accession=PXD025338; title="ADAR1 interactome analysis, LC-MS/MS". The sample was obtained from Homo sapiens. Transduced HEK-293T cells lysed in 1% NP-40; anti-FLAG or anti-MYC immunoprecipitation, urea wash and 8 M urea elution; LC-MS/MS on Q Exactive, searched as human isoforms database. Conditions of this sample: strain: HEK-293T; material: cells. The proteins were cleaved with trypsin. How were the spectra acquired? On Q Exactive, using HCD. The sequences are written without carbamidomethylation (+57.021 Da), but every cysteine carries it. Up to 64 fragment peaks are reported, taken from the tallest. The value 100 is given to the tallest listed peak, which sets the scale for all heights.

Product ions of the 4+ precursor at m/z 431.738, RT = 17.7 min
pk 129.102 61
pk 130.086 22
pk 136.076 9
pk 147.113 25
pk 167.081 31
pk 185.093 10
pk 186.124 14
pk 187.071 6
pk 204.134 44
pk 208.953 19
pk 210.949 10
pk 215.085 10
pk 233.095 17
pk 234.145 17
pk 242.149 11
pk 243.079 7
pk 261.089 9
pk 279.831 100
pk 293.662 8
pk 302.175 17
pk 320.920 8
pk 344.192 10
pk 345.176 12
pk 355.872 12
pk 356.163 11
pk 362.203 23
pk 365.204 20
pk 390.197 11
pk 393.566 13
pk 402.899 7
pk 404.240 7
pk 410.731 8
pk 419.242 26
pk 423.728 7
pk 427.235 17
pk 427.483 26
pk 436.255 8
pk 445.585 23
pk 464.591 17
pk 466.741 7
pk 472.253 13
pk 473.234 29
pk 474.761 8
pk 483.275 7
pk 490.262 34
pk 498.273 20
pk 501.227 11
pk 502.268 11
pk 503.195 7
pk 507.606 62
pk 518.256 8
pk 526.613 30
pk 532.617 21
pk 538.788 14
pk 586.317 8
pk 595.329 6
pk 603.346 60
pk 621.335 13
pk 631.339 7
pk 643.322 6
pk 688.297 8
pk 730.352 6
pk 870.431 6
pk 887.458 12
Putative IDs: {"RVGRRPDQQLQGEGK": 0.99}
Formula: C70H122N28O23; Calculated mass: 1722.9238 Da; Matched intensity: 57%; Protein: SERPINE1 mRNA-binding protein 1 (SERBP1, Q8NC51); Observed mass: 1722.923 Da; Order not shown by the fragments: R1-V2, G3-D7
Peak annotations:
mz,ion
279.831,b7(3+)
507.606,b13(3+)
129.102,y1-18
204.134,y2
490.262,y13(3+)
526.613,b14(3+)
419.242,b7(2+)
427.483,parent-17(4+)
147.113,y1
445.585,b11(3+)
130.086,y1-17
365.204,b9(3+)
464.591,b12(3+)
427.235,parent-18(4+)
538.788,b9-17(2+)
186.124,y2-18
887.458,y8
501.227,y5-17
390.197,y4
242.149,QL internal
518.256,y5
410.731,b7-17(2+)
474.761,b8-17(2+)
483.275,b8(2+)
402.899,b10(3+)
631.339,y6
870.431,y8-17
187.071,GE internal
595.329,b10-17(2+)